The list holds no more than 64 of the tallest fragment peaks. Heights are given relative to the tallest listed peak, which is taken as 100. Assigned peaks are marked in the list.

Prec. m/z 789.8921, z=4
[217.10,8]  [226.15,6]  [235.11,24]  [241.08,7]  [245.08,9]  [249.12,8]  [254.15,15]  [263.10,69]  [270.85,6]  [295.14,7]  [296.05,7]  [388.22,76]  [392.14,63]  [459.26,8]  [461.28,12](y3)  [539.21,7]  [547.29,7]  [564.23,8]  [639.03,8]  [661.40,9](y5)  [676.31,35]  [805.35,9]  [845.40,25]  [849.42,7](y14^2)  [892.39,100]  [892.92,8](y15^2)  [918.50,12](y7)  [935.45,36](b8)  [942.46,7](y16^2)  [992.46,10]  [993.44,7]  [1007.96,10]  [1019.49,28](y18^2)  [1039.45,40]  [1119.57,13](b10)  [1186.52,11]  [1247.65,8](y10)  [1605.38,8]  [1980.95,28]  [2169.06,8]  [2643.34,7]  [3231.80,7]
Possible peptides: {"KLSENTDFLAPGVSSFTDSNQQESITK(cam)R": "low"}
Observed mass: 3155.539 Da

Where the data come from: The analysed material came from Homo sapiens. The sample: material: cerebrospinal fluid. The digestion used trypsin. Spectra from Q Exactive. Where isotope peaks gave a fragment's charge, it was converted to its singly charged m/z.